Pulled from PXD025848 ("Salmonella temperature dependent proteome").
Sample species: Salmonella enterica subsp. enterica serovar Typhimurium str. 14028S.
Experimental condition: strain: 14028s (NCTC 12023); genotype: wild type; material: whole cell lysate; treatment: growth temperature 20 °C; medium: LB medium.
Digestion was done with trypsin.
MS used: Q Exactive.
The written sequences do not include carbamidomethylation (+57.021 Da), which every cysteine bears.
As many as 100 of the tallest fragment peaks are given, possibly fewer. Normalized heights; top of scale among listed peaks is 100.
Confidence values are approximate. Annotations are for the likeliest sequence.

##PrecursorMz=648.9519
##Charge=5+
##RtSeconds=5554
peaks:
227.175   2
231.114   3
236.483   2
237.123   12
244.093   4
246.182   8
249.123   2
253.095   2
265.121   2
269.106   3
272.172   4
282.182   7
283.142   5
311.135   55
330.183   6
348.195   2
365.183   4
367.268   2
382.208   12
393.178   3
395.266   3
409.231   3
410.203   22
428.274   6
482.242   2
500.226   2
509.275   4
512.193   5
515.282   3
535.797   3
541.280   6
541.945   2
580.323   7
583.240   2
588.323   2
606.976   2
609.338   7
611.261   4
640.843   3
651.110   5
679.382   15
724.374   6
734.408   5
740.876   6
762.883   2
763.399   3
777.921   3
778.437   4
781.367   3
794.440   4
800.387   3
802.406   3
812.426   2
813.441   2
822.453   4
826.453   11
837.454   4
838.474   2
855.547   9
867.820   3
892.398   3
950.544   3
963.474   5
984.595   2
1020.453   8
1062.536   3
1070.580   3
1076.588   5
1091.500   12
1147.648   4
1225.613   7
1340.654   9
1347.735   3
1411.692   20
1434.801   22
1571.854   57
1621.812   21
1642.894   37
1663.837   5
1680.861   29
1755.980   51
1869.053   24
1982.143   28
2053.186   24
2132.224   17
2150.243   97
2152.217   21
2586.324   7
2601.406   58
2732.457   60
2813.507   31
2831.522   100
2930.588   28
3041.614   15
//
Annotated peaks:
| m/z | ion |
|---|---|
| 246.182 | y2 +VK |
| 855.547 | y7 |
| 428.274 | y7^2 |
| 984.595 | y8 +E |
| 1147.648 | y9 +Y |
| 1434.801 | y12 +STV |
| 1571.854 | y13 +H |
| 1642.894 | y14 +A |
| 1755.980 | y15 +I |
| 1869.053 | y16 +I |
| 1982.143 | y17 +L |
| 2053.186 | y18 +A |
| 2150.243 | y19 +P |
| 2601.406 | y23 |
| 867.820 | y23^3 |
| 2732.457 | y24 +M |
| 2831.522 | y25 +V |
| 2930.588 | y26 +V |
| 311.135 | b3 +[Gln->pyro-Glu]-QAQ |
| 410.203 | b4 +V |
| 509.275 | b5 +V |
| 892.398 | b8 +MHD |
| 1020.453 | b9 +Q |
| 1091.500 | b10 +A |
| 777.921 | y13-NH3^2 |
| 813.441 | y14-NH3^2 |
| 2132.224 | y19-H2O |
| 2813.507 | y25-H2O |
| 3041.614 | y27-NH3 |
| 393.178 | b4-NH3 |
| 283.142 | a3 |
| 382.208 | a4 |
| 227.175 | LI internal |
| 244.093 | DQ internal |
| 253.095 | HD internal |
| 269.106 | MH internal |
| 282.182 | PAL internal |
| 330.183 | VVM internal |
| 395.266 | PALI internal |
| 512.193 | MHDQ internal |
Top candidate: [Gln->pyro-Glu]-QAQVVMHDQAPALIIAHSTVYEPVRKEVK (confidence 99%)
PTMs: cyclisation to pyroglutamate on the N-terminus
Chemical formula: C145H234N40O42S
Theoretical neutral mass: 3239.7125 Da
Share of listed intensity explained: 74%
Stretches of unproven order: Q1-Q3, H7-D8, S18-V20, P23-E27, V28-K29